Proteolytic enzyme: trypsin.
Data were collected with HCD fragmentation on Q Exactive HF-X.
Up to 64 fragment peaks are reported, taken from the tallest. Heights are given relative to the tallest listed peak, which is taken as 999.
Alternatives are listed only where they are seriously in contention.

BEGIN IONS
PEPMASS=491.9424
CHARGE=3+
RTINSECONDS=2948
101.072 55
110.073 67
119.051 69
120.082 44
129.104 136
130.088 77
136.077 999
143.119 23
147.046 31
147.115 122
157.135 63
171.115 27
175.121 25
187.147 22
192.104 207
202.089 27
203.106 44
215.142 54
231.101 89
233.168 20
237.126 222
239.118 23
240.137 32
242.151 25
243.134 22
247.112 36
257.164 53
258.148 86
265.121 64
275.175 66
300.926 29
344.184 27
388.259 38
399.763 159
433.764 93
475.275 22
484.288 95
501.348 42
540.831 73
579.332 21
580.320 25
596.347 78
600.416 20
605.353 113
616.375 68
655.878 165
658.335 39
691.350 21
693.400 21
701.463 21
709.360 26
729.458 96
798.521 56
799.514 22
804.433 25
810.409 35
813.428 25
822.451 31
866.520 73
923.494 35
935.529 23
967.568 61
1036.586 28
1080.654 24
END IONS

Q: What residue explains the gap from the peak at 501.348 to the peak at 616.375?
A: The peaks are 115.027 apart, matching aspartate (D) with residue mass 115.027.

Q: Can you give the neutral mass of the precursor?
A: Multiplying (m/z − 1.00728) by 3 gives a neutral mass of 1472.805 Da.

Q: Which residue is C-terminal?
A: Lysine, written K.

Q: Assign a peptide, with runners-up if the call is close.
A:
1. YTELTHLDILQK | 0.99

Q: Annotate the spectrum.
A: y1 147.115 | y2 275.175 | y3 388.259 | y4 501.348 | y5 616.375 | y6 729.458 | y7 866.520 | y7++ 433.764 | y8 967.568 | y8++ 484.288 | y9 1080.654 | y9++ 540.831 | y10++ 605.353 | y11++ 655.878 | b2 265.121 | y1-H2O 129.104 | y1-NH3 130.088 | y2-H2O 257.164 | y2-NH3 258.148 | y10-H2O++ 596.347 | b2-H2O 247.112 | a2 237.126 | internal LT-CO 187.147 | internal TE-CO 203.106 | internal LT 215.142 | internal TE 231.101 | internal TH 239.118 | internal LQ 242.151 | internal EL 243.134 | internal TEL 344.184 | Q immonium 101.072 | H immonium 110.073 | Y immonium 136.077

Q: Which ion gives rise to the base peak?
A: The peak at m/z 136.077 belongs to Y immonium, i.e. the immonium ion of tyrosine.

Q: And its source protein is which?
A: Uridylate kinase (pyrH, A0ABS7V3X4, Leuconostoc gelidum), residues 182 to 193.